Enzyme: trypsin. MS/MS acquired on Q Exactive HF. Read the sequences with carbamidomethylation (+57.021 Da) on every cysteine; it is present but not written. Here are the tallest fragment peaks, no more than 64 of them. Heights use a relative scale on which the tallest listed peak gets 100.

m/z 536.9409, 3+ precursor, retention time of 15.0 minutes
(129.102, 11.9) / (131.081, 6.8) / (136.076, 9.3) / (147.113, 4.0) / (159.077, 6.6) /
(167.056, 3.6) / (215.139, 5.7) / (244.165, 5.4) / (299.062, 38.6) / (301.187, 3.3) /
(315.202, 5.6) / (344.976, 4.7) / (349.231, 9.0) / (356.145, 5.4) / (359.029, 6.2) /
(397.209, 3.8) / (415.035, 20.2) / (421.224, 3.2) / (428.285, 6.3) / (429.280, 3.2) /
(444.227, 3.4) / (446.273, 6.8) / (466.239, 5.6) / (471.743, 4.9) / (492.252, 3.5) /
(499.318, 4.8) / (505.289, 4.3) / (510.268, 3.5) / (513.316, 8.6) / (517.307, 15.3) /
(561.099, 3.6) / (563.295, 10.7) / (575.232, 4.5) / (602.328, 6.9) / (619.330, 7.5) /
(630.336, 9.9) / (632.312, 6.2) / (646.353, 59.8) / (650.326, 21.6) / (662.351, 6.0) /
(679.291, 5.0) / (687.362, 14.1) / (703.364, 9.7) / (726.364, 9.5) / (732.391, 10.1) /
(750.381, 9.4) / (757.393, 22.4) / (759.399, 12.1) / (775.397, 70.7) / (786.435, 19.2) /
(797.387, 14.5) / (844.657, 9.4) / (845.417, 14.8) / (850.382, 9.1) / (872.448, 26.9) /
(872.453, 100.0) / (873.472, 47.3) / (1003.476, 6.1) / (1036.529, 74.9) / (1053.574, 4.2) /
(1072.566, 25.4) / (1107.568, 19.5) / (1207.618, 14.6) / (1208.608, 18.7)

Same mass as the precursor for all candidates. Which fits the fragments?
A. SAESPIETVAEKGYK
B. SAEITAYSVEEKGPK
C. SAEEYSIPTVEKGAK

B - SAEITAYSVEEKGPK. Matched b and y ions: 3 for A, 11 for B and 2 for C.

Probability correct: 0.99
Fragment ions:
* 129.102 = y1-H2O
* 131.081 = a2
* 136.076 = immonium Y
* 147.113 = y1
* 159.077 = b2
* 244.165 = y2
* 301.187 = y3
* 429.280 = y4
* 687.362 = y6
* 786.435 = y7
* 873.472 = y8
* 1036.529 = y9
* 1107.568 = y10
* 1208.608 = y11